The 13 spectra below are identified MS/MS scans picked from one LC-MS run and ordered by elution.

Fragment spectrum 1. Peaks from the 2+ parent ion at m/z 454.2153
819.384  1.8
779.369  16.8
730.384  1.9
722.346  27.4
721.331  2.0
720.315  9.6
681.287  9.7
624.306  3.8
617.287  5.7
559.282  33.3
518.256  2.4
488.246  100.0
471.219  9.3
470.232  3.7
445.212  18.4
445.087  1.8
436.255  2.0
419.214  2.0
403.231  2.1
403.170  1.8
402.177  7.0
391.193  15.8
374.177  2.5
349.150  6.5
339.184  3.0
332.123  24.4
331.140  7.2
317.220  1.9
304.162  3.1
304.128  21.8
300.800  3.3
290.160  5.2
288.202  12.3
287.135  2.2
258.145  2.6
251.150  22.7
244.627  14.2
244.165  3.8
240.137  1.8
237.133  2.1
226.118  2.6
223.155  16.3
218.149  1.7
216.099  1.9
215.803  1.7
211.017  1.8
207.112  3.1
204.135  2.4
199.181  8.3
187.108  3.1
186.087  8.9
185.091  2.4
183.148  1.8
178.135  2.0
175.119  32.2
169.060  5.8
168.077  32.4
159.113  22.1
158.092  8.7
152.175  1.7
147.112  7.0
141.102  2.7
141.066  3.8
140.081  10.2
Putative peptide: QGYAPSER
Assignment confidence: high, 99%
Theoretical neutral mass: 906.4195 Da | Mass error: -3.9 ppm | Source protein: Phytanoyl-CoA dioxygenase, peroxisomal (Phyh, P57093) | Protein positions: 109-116 | Species: Rattus norvegicus
Fragment annotation:
m/z 175.119: y1
m/z 304.162: y2
m/z 391.193: y3
m/z 488.246: y4
m/z 244.627: y4²⁺
m/z 559.282: y5
m/z 722.346: y6
m/z 779.369: y7
m/z 186.087: b2
m/z 349.150: b3
m/z 287.135: y2-NH3
m/z 470.232: y4-H2O
m/z 471.219: y4-NH3
m/z 168.077: b2-H2O
m/z 169.060: b2-NH3
m/z 331.140: b3-H2O
m/z 332.123: b3-NH3
m/z 402.177: b4-H2O
m/z 158.092: a2
m/z 445.212: parent-H2O²⁺
m/z 185.091: internal PS

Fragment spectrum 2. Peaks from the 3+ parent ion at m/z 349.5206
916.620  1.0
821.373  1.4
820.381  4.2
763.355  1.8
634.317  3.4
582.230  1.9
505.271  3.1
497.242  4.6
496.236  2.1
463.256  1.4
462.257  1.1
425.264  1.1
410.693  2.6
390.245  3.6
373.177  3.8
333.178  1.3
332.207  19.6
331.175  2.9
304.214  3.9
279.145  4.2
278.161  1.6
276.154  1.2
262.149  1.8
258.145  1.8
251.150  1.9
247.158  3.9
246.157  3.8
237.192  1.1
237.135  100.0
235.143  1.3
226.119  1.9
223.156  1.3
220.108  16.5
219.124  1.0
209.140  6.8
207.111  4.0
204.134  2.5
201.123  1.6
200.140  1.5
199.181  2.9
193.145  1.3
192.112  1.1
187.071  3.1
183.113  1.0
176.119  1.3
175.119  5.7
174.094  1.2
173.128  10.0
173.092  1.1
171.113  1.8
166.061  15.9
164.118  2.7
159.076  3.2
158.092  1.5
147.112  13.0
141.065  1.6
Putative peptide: ILGEEDKSR
Assignment confidence: fairly high, 90%
Theoretical neutral mass: 1045.5404 Da | Mass error: -0.4 ppm | Source protein: Serpin B12 (Serpinb8, A6JSW1) | Protein positions: 18-26 | Species: Rattus norvegicus
Fragment annotation:
m/z 175.119: y1
m/z 262.149: y2
m/z 390.245: y3
m/z 505.271: y4
m/z 634.317: y5
m/z 763.355: y6
m/z 820.381: y7
m/z 410.693: y7²⁺
m/z 158.092: y1-NH3
m/z 373.177: y6-H2O²⁺
m/z 199.181: a2

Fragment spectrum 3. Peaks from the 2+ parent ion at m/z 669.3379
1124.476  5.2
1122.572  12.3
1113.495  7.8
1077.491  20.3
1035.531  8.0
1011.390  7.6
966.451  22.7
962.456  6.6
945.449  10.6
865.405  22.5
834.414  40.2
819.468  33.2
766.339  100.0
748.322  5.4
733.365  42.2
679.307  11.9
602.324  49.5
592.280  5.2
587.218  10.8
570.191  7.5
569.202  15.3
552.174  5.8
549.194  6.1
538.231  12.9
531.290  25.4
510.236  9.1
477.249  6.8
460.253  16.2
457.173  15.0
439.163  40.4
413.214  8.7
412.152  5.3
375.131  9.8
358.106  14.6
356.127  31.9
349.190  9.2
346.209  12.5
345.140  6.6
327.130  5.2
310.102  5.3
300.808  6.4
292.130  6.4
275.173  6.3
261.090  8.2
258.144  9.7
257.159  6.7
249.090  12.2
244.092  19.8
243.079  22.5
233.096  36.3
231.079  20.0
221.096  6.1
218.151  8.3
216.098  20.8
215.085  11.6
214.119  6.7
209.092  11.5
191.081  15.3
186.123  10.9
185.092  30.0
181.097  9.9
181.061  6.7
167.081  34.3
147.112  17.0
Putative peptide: SQSSEPPVIHEK
Assignment confidence: fairly high, 90%
Theoretical neutral mass: 1336.6623 Da | Mass error: -0.8 ppm | Source protein: Calpastatin (Cast, P27321) | Protein positions: 75-86 | Species: Rattus norvegicus
Fragment annotation:
m/z 147.112: y1
m/z 413.214: y3
m/z 819.468: y7
m/z 1035.531: y9
m/z 1122.572: y10
m/z 216.098: b2
m/z 258.144: y2-H2O
Likely co-fragmented peptide: EPM[Oxidation]TVSSDQMAK [z=2] - y2 218.151, y3 349.190, y4 477.249, y6 679.307, y7 766.339, y8 865.405, y9 966.451

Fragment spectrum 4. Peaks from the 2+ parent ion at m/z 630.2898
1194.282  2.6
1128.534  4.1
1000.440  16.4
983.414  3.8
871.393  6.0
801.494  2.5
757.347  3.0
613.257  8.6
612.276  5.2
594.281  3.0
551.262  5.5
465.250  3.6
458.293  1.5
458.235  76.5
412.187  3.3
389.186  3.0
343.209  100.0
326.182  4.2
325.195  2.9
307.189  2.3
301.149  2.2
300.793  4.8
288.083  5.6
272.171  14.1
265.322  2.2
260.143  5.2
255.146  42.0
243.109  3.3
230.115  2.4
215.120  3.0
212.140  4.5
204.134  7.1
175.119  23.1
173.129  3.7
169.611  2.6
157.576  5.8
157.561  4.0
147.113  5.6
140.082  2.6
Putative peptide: MKENYEFNGK
Assignment confidence: high, 99%
Theoretical neutral mass: 1258.5652 Da | Mass error: -0.1 ppm
Fragment annotation:
m/z 147.113: y1
m/z 204.134: y2
m/z 465.250: y4
m/z 594.281: y5
m/z 757.347: y6
m/z 871.393: y7
m/z 1000.440: y8
m/z 1128.534: y9
m/z 260.143: b2
m/z 389.186: b3
m/z 301.149: y3-NH3
m/z 983.414: y8-NH3

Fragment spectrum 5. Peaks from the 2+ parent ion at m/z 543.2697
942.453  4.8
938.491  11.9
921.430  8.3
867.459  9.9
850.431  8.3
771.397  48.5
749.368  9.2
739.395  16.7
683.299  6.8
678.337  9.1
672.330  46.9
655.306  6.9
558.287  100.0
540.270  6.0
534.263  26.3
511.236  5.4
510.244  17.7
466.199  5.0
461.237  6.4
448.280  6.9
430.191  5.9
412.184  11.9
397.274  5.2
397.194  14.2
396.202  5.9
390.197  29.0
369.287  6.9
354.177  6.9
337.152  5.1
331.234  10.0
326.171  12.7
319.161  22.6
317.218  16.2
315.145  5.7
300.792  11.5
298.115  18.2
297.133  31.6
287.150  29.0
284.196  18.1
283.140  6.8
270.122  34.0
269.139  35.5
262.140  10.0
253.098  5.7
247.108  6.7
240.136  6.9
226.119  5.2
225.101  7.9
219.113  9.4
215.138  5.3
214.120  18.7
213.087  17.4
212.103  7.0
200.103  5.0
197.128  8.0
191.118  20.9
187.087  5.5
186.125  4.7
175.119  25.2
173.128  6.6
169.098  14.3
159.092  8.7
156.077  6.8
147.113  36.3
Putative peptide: QWVNPAAGDK
Assignment confidence: fairly high, 90%
Theoretical neutral mass: 1084.5302 Da | Mass error: -4.9 ppm | Source protein: Haptoglobin (Hp, P06866) | Protein positions: 73-82 | Species: Rattus norvegicus
Fragment annotation:
m/z 147.113: y1
m/z 262.140: y2
m/z 319.161: y3
m/z 390.197: y4
m/z 461.237: y5
m/z 558.287: y6
m/z 672.330: y7
m/z 771.397: y8
m/z 315.145: b2
m/z 655.306: y7-NH3
m/z 297.133: b2-H2O
m/z 298.115: b2-NH3
m/z 396.202: b3-H2O
m/z 510.244: b4-H2O
m/z 678.337: b6-H2O
m/z 749.368: b7-H2O
m/z 287.150: a2
m/z 534.263: parent-H2O²⁺
m/z 169.098: internal PA
m/z 186.125: internal VN-CO
m/z 200.103: internal AAG
m/z 212.103: internal NP
m/z 214.120: internal VN
m/z 240.136: internal PAA
m/z 283.140: internal NPA
m/z 354.177: internal NPAA
m/z 412.184: internal PAAGD
m/z 159.092: imm W

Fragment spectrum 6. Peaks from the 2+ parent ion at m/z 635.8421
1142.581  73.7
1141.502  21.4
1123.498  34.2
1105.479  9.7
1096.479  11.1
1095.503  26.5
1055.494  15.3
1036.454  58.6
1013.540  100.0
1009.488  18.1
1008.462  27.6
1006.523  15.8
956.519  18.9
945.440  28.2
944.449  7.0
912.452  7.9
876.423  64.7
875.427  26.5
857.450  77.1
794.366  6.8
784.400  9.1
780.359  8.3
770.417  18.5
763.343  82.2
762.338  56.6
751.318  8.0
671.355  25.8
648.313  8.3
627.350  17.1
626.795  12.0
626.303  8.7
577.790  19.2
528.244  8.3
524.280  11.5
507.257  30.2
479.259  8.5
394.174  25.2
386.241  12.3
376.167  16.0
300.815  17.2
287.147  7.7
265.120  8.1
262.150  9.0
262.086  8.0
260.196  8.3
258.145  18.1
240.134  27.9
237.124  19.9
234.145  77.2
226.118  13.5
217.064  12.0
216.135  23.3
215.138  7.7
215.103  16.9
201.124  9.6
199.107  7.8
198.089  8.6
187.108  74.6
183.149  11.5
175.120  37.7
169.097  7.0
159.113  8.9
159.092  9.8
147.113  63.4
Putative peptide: KEGVSVFYVSR
Assignment confidence: high, 99%
Theoretical neutral mass: 1269.6717 Da | Mass error: -1.6 ppm | Source protein: Long-chain fatty acid transport protein 2 (Slc27a2, P97524) | Protein positions: 174-184 | Species: Rattus norvegicus
Fragment annotation:
m/z 175.120: y1
m/z 262.150: y2
m/z 524.280: y4
m/z 671.355: y5
m/z 770.417: y6
m/z 857.450: y7
m/z 956.519: y8
m/z 1013.540: y9
m/z 1142.581: y10
m/z 258.145: b2
m/z 507.257: y4-NH3
m/z 240.134: b2-H2O

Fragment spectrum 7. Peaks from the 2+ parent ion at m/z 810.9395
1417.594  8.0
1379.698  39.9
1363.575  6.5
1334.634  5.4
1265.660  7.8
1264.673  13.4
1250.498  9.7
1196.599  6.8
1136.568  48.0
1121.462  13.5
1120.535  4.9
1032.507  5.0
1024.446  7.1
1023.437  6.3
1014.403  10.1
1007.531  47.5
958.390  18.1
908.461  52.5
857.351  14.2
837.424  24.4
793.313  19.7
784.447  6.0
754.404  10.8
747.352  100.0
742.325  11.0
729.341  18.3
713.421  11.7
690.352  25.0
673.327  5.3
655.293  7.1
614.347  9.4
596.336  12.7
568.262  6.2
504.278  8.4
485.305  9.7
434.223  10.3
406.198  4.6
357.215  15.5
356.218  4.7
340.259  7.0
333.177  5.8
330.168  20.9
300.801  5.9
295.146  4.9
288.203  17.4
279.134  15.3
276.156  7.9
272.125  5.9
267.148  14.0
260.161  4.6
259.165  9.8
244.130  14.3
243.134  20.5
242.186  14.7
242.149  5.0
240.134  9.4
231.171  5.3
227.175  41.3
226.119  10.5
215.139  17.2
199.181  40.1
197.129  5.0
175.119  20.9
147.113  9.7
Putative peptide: LKDKEVAFWSELR
Assignment confidence: high, 99%
Theoretical neutral mass: 1619.8671 Da | Mass error: -1.7 ppm | Source protein: Carboxylesterase 1D (Ces1d, P16303) | Protein positions: 537-549 | Species: Rattus norvegicus
Fragment annotation:
m/z 175.119: y1
m/z 288.203: y2
m/z 504.278: y4
m/z 690.352: y5
m/z 837.424: y6
m/z 908.461: y7
m/z 1007.531: y8
m/z 1136.568: y9
m/z 1264.673: y10
m/z 1379.698: y11
m/z 754.404: y12²⁺
m/z 242.186: b2
m/z 357.215: b3
m/z 485.305: b4
m/z 614.347: b5
m/z 713.421: b6
m/z 784.447: b7
m/z 673.327: y5-NH3
m/z 596.336: b5-H2O
m/z 215.139: internal EL-CO
m/z 243.134: internal EL
m/z 244.130: internal KD
m/z 330.168: internal SEL

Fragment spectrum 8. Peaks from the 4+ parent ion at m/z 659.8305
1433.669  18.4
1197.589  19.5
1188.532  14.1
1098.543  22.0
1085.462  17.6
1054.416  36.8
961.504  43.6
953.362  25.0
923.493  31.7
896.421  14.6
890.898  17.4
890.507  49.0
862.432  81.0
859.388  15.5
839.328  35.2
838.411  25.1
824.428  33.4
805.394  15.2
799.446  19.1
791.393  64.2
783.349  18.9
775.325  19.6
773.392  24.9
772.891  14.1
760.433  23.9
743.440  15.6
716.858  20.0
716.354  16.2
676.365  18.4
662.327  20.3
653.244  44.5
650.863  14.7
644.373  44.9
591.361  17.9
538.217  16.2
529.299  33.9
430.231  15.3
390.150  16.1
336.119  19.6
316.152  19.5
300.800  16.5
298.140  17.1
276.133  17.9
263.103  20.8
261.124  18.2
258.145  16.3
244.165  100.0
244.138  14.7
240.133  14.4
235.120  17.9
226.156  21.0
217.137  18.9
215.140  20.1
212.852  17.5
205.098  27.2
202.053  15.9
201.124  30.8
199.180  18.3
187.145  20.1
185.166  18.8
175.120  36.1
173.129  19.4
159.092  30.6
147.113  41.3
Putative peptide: KETAVFDAVMIC[Carbamidomethyl]SGHHVYPHLPK
Assignment confidence: high, 99%
Theoretical neutral mass: 2635.3039 Da | Mass error: -4.2 ppm | Source protein: Flavin-containing monooxygenase 3 (Fmo3, Q9EQ76) | Protein positions: 135-157 | Species: Rattus norvegicus
Fragment annotation:
m/z 147.113: y1
m/z 244.165: y2
m/z 591.361: y5
m/z 716.354: y12²⁺
m/z 772.891: y13²⁺
m/z 838.411: y14²⁺
m/z 258.145: b2
m/z 430.231: b4
m/z 529.299: b5
m/z 676.365: b6
m/z 791.393: b7
m/z 862.432: b8
m/z 961.504: b9
m/z 226.156: y2-H2O
m/z 240.133: b2-H2O
m/z 773.392: b7-H2O
m/z 716.858: y12²⁺ isotope

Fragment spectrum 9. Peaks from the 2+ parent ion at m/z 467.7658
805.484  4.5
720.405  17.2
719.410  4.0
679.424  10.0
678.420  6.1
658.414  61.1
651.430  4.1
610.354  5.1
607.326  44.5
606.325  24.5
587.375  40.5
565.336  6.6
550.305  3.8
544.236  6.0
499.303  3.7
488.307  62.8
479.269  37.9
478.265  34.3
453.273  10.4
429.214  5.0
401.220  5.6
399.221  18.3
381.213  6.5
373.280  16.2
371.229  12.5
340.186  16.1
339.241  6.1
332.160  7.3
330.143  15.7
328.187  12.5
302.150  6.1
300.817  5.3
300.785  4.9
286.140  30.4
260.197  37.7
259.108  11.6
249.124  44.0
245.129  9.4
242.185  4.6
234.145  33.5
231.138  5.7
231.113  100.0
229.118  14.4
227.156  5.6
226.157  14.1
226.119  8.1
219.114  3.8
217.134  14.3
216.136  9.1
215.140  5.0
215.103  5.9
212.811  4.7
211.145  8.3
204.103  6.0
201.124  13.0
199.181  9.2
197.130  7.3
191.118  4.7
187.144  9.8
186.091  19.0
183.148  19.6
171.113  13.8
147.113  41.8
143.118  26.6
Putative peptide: EFAVDIIK
Assignment confidence: high, 99%
Theoretical neutral mass: 933.5171 Da | Mass error: -0.1 ppm | Source protein: inorganic diphosphatase (Ppa1, Q499R7) | Protein positions: 256-263 | Species: Rattus norvegicus
Fragment annotation:
m/z 147.113: y1
m/z 260.197: y2
m/z 373.280: y3
m/z 488.307: y4
m/z 587.375: y5
m/z 658.414: y6
m/z 805.484: y7
m/z 242.185: y2-H2O
m/z 259.108: b2-H2O
m/z 330.143: b3-H2O
m/z 429.214: b4-H2O
m/z 544.236: b5-H2O
m/z 249.124: a2
m/z 286.140: internal AVD
m/z 328.187: internal VDI
m/z 399.221: internal AVDI

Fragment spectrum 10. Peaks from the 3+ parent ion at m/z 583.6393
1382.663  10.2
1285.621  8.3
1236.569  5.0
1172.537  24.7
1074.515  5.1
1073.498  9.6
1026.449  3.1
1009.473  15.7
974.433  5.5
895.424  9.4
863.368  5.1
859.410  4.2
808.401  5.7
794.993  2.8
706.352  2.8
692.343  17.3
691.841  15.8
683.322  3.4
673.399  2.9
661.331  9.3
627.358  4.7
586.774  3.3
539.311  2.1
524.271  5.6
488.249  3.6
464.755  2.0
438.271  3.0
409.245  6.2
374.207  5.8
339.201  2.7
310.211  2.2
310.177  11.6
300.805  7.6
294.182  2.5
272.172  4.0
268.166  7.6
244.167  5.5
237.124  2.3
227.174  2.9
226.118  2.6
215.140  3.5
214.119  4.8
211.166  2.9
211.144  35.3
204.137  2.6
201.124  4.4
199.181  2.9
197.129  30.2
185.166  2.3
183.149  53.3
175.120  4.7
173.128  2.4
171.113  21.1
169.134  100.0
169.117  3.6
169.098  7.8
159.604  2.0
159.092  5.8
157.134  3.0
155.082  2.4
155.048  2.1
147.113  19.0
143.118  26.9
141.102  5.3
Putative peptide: VAPVPLYNSFHDVYK
Assignment confidence: high, 99%
Theoretical neutral mass: 1747.8934 Da | Mass error: +1.6 ppm | Source protein: Kynureninase (Kynu, P70712) | Protein positions: 435-449 | Species: Rattus norvegicus
Fragment annotation:
m/z 147.113: y1
m/z 310.177: y2
m/z 409.245: y3
m/z 524.271: y4
m/z 661.331: y5
m/z 808.401: y6
m/z 895.424: y7
m/z 1009.473: y8
m/z 1172.537: y9
m/z 586.774: y9²⁺
m/z 1285.621: y10
m/z 1382.663: y11
m/z 691.841: y11²⁺
m/z 171.113: b2
m/z 268.166: b3
m/z 683.322: y11-NH3²⁺
m/z 143.118: a2
m/z 294.182: internal PVP
m/z 310.211: internal VPL
m/z 374.207: internal PLY
m/z 488.249: internal PLYN
m/z 692.343: y11²⁺ isotope

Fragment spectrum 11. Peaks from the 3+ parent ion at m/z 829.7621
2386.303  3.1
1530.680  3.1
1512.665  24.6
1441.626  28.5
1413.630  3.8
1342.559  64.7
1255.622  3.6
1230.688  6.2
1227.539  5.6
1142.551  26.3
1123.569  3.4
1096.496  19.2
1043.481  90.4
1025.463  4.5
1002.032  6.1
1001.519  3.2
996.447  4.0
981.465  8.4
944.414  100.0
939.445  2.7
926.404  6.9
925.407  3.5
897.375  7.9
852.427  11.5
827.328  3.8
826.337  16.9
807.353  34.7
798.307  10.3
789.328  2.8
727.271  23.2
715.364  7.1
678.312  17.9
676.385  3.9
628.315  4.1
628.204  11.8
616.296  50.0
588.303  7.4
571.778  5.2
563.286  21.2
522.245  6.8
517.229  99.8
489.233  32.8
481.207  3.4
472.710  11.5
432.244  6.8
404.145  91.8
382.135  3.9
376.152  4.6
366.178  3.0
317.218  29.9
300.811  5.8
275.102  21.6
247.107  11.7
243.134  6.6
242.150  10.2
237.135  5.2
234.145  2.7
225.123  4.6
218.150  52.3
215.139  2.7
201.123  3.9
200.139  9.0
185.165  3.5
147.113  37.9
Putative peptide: IQEDPSLC[Carbamidomethyl]GEKPSISAVTVELSK
Assignment confidence: fairly high, 90%
Theoretical neutral mass: 2486.2574 Da | Mass error: +2.8 ppm | Source protein: COMM domain containing 9 (Commd9, Q3MIE7) | Protein positions: 166-188 | Species: Rattus norvegicus
Fragment annotation:
m/z 147.113: y1
m/z 234.145: y2
m/z 676.385: y6
m/z 1230.688: y12
m/z 1001.519: y19²⁺
m/z 1123.569: y21²⁺
m/z 242.150: b2
m/z 225.123: b2-NH3
m/z 925.407: b8-H2O
m/z 926.404: b8-NH3

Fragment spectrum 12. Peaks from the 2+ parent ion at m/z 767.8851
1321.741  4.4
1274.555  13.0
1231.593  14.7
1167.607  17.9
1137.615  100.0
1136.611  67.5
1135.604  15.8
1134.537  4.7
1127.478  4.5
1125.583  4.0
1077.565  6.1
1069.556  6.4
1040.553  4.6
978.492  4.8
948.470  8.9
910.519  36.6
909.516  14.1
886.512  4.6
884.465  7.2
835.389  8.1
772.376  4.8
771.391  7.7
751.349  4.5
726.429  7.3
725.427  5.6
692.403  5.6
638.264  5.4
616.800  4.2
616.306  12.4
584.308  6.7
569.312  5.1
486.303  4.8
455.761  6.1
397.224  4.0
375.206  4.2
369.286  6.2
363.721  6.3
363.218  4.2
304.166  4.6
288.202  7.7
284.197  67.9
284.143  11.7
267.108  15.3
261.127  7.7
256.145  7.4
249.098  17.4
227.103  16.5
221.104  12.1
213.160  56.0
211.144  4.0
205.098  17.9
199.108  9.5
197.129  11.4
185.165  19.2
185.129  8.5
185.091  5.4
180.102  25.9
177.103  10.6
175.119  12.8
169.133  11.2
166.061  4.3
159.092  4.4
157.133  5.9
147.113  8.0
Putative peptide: GFVPWLGHTM[Oxidation]AFR
Assignment confidence: fairly high, 90%
Theoretical neutral mass: 1533.7551 Da | Mass error: +0.4 ppm
Fragment annotation:
m/z 175.119: y1
m/z 835.389: y7
m/z 948.470: y8
m/z 1134.537: y9
m/z 1231.593: y10
m/z 616.306: y10²⁺
m/z 205.098: b2
m/z 304.166: b3
m/z 771.391: y7-CH4SO
m/z 1167.607: y10-CH4SO
m/z 584.308: y10-CH4SO²⁺
m/z 177.103: a2
m/z 159.092: imm W
Likely co-fragmented peptide: VLALPEPSPAAPTLR [z=2] - b2 213.160, b3 284.197, y2 288.202, y4 486.303, y7 725.427, y9 909.516, y11 1135.604

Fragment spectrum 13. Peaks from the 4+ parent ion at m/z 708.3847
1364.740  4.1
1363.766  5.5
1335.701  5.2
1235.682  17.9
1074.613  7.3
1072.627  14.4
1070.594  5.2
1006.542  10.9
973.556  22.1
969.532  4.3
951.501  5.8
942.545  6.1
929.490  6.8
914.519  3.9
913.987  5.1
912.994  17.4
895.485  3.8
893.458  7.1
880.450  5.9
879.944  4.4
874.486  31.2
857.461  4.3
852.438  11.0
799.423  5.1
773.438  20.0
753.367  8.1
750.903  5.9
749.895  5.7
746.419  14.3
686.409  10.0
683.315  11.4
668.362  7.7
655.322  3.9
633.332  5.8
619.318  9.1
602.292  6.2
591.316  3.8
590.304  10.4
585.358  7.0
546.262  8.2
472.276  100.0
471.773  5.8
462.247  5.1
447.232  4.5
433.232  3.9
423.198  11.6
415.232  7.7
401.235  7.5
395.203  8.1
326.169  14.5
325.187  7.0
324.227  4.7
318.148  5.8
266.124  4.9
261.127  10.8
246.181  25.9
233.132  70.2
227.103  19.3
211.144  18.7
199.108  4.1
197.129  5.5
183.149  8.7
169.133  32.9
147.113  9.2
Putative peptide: M[Oxidation]IGLDHPLIPVQHQYVVTSTIPEVK
Assignment confidence: high, 99%
Theoretical neutral mass: 2829.5099 Da | Mass error: -0.1 ppm | Source protein: Dimethylglycine dehydrogenase, mitochondrial (Dmgdh, Q63342) | Protein positions: 251-275 | Species: Rattus norvegicus
Fragment annotation:
m/z 147.113: y1
m/z 246.181: y2
m/z 472.276: y4
m/z 585.358: y5
m/z 686.409: y6
m/z 773.438: y7
m/z 874.486: y8
m/z 973.556: y9
m/z 1072.627: y10
m/z 1235.682: y11
m/z 1363.766: y12
m/z 750.903: y13²⁺
m/z 912.994: y16²⁺
m/z 969.532: y17²⁺
m/z 1074.613: y19²⁺
m/z 857.461: y23³⁺
m/z 261.127: b2
m/z 318.148: b3
m/z 546.262: b5
m/z 683.315: b6
m/z 893.458: b8
m/z 447.232: b8²⁺
m/z 1006.542: b9
m/z 879.944: b15²⁺
m/z 929.490: b16²⁺
m/z 895.485: b24³⁺
m/z 197.129: b2-CH4SO
m/z 619.318: b6-CH4SO
m/z 942.545: b9-CH4SO
m/z 233.132: a2
m/z 655.322: a6
m/z 183.149: internal PL-CO
m/z 199.108: internal PE-CO
m/z 211.144: internal PL
m/z 227.103: internal PE
m/z 266.124: internal QH
m/z 324.227: internal PLI
m/z 325.187: internal PVQ
m/z 326.169: internal PEV
m/z 423.198: internal GLDH
m/z 462.247: internal PVQH
m/z 590.304: internal PVQHQ
m/z 753.367: internal PVQHQY
m/z 880.450: b15²⁺ isotope

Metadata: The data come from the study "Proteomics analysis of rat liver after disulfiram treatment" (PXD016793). Sample: Rattus norvegicus. Sample details: strain: Sprague-Dawley; material: liver; treatment: none (standard diet alone); dose: 0 mg/kg body weight; medium: standard diet; time: 12 weeks. Enzymatic digestion was performed using trypsin. Peptides were fragmented with HCD and the spectra were recorded on Q Exactive.